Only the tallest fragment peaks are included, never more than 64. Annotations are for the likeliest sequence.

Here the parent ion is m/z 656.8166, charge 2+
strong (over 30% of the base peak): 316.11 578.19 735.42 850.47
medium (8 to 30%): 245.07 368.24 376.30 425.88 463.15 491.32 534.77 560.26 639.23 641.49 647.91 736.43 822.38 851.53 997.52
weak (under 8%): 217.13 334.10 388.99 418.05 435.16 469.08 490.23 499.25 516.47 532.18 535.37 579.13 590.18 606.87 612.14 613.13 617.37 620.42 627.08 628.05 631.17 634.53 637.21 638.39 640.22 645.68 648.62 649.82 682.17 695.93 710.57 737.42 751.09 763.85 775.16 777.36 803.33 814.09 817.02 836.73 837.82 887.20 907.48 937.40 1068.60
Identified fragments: 376.30 (y1 +K(tmt)), 491.32 (y2 +D), 638.39 (y3 +F), 735.42 (y4 +P), 368.24 (y4++), 850.47 (y5 +D), 425.88 (y5++), 997.52 (y6 +F), 499.25 (y6++), 1068.60 (y7 +A), 534.77 (y7++), 245.07 (b2 +DE), 316.11 (b3 +A), 463.15 (b4 +F), 578.19 (b5 +D), 822.38 (b7 +PF), 937.40 (b8 +D), 620.42 (y3-H2O), 560.26 (b5-H2O), 217.13 (a2), 435.16 (a4), 647.91 (precursor-H2O++), 579.13 (b5 M+1), 736.43 (y4 M+1), 851.53 (y5 M+1)
Best candidate: DEAFDPFDK(tmt)
Estimated probability: 0.99
Chemical formula: C57[13C]4H86N11[15N]O20; Calculated monoisotopic mass: 1311.6186 Da; Bonds covered: 7 of 8; Species: Homo sapiens; Measured neutral mass: 1311.619 Da

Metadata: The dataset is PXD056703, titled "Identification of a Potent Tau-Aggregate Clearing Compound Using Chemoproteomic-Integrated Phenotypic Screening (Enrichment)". Sample from Homo sapiens. Recorded for this sample: strain: SH-SY5Y; material: cell lysate; extract: streptavidin enrichment of probe-labelled proteins. Digestion enzyme: trypsin. Acquisition: CID on Orbitrap Fusion Lumos. Fragment m/z values are accurate only to about 0.5.